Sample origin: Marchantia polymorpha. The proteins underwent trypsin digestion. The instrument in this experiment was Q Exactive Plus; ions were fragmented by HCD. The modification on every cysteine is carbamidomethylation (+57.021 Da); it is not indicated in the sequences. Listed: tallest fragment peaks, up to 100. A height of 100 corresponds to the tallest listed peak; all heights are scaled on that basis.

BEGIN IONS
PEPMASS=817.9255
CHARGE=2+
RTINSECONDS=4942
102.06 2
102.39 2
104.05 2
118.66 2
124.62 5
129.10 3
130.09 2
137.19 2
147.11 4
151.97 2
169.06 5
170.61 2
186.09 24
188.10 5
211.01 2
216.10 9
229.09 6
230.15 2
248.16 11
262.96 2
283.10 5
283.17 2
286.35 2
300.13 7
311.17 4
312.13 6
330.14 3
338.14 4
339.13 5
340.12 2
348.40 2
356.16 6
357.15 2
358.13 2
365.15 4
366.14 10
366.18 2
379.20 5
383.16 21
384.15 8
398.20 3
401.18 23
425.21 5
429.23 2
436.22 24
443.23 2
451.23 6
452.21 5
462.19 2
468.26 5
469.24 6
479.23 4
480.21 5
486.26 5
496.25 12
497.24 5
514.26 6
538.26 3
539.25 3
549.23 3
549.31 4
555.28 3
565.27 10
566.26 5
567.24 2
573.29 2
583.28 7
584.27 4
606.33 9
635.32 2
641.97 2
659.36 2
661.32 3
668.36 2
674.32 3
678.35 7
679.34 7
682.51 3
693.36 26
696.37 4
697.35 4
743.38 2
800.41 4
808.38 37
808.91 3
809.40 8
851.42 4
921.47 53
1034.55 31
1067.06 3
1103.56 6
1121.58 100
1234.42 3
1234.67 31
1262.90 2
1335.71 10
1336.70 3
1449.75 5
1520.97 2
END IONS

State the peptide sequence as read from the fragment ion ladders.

Charge 2+ and m/z 817.9255 put the neutral mass of the precursor at 1633.836 Da.

y ions, from the C-terminus, starting at water plus a proton (19.018):
y1 147.11: +128.09 = K
y2 248.16: +101.05 = T
y3 379.20: +131.04 = M
y4 436.22: +57.02 = G
y5 549.31: +113.09 = L/I
y6 606.33: +57.02 = G
y7 693.36: +87.03 = S
y8 808.38: +115.02 = D
y9 921.47: +113.09 = L/I
y10 1034.55: +113.08 = L/I
y11 1121.58: +87.03 = S
y12 1234.67: +113.09 = L/I
y13 1335.71: +101.04 = T
y14 1449.75: +114.04 = N
What is left from the last y ion to MH+: 185.09 = a gap, perhaps A + N, or G + Q

b series, N-terminal end first, starting from the mass of a proton (1.007):
b2 186.09: +185.08 = a gap, perhaps A + N, or G + Q
b3 300.13: +114.04 = N
b4 401.18: +101.05 = T
b5 514.26: +113.08 = L/I

Result: [gap 185.08]NTLSLLDSGLGMTK, incomplete where a mass is shown. L is written for L/I.

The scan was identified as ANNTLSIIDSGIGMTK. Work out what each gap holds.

185.08 Da is AN, whose residues add up to 185.080.
Its calculated mass is 1633.835 Da, and the precursor gives 1633.836.

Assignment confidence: 99%
Assigned peaks:
1121.58 y11
921.47 y9
808.38 y8
1034.55 y10
1234.67 y12
693.36 y7
186.09 b2
436.22 y4
401.18 b4
383.16 b4-H2O
496.25 b5-H2O
248.16 y2
1335.71 y13
216.10 internal NT
606.33 y6
384.15 b4-NH3
583.28 b6-H2O
300.13 b3
514.26 b5
1103.56 y11-H2O
312.13 internal NNT-H2O
229.09 internal NN
486.26 a5
188.10 internal NT-CO
497.24 b5-NH3
379.20 y3
169.06 b2-NH3
283.10 b3-NH3
1449.75 y14
549.31 y5
147.11 y1
584.27 b6-NH3
696.37 b7-H2O
697.35 b7-NH3
129.10 y1-H2O
330.14 internal NNT
808.91 p-H2O²⁺
130.09 y1-NH3
429.23 internal SIID
668.36 y13²⁺
104.05 immonium M
659.36 y13-H2O²⁺
230.15 y2-H2O
443.23 internal NNTL